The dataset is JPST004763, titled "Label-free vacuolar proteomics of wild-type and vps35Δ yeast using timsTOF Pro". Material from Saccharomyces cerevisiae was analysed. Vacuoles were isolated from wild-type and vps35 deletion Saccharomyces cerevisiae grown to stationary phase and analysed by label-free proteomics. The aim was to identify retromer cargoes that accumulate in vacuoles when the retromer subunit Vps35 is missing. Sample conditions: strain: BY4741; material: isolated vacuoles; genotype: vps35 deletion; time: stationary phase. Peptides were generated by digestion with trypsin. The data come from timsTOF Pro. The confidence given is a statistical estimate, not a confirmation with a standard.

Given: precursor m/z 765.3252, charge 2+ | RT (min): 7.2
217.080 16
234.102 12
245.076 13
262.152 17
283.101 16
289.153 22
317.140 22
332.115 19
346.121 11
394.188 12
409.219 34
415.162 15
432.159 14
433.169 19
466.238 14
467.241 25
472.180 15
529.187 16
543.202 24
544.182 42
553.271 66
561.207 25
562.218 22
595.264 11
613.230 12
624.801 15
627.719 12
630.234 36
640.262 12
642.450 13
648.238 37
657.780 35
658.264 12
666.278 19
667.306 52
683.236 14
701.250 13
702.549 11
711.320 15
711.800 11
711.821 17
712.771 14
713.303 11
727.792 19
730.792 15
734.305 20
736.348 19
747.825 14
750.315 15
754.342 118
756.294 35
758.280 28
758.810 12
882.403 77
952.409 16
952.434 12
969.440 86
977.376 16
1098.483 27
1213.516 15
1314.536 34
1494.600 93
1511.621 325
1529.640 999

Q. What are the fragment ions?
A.
262.152 y2 +SR
409.219 y3 +F
466.238 y4 +G
553.271 y5 +S
667.306 y6 +N
754.342 y7 +S
882.403 y8 +Q
969.440 y9 +S
1098.483 y10 +E
1213.516 y11 +D
1314.536 y12 +T
657.780 y12^2
317.140 b3 +SQT
561.207 b5 +DE
648.238 b6 +S
977.376 b9 +QSN
736.348 y7-H2O
952.409 y9-NH3
713.303 y13-NH3^2
543.202 b5-H2O
544.182 b5-NH3
630.234 b6-H2O
289.153 a3
1529.640 p
346.121 internal TDE

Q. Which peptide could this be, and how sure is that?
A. SQTDESQSNSGFSR, probability 0.99

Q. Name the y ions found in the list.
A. y2, y3, y4, y5, y6, y7, y8, y9, y10, y11 and y12.

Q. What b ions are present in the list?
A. b3, b5, b6 and b9.

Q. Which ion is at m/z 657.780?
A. You are looking at y12^2 at m/z 657.780, which corresponds to the last 12 residues (TDESQSNSGFSR), charge 2+.

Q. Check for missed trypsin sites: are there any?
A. There are none.